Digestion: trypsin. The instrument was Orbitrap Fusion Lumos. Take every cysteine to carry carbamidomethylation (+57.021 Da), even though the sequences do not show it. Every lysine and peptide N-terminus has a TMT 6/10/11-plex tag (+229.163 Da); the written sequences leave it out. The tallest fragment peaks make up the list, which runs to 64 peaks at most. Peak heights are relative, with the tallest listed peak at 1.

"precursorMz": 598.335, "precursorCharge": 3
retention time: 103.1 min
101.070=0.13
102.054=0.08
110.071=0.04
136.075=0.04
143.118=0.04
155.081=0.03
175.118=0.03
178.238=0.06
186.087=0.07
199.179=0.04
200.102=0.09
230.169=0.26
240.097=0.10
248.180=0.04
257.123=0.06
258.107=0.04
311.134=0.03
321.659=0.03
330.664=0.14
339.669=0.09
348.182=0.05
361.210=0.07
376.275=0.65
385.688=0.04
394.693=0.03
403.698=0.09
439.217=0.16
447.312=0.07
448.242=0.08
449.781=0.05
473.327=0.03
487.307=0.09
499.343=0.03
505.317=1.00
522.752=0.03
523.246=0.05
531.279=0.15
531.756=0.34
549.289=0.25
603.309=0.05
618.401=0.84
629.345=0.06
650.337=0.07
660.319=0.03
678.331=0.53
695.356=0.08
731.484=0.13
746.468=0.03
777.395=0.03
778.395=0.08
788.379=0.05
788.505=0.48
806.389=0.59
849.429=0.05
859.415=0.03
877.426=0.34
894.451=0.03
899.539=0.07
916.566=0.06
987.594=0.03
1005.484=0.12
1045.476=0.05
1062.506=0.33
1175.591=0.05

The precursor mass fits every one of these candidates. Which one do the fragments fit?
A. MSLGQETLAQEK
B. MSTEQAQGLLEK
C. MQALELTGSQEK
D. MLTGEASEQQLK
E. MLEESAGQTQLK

It's B: MSTEQAQGLLEK.

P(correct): 0.99
Interpreted peaks: y2 at 505.32 | y3 at 618.40 | y1 at 376.28 | b5 at 806.39 | b4 at 678.33 | y5 at 788.51 | b6 at 877.43 | b8 at 1062.51 | whole tag at 230.17 | b3 at 549.29 | b3-H2O at 531.28 | y4 at 731.48 | Imm-Q at 101.07 | b7 at 1005.48 | EQ-H2O internal at 240.10 | y2-H2O at 487.31 | QA internal at 200.10 | b2 at 448.24 | a5 at 778.40 | Imm-E at 102.05 | b1 at 361.21 | QG internal at 186.09 | y6-NH3 at 899.54 | a4 at 650.34 | AQG internal at 257.12 | y6 at 916.57 | b8-NH3 at 1045.48 | b9 at 1175.59 | a6 at 849.43 | y6-H2O(2+) at 449.78 | b5-H2O at 788.38 | EQ internal at 258.11 | b4-H2O at 660.32 | y7 at 987.59 | b6-H2O at 859.42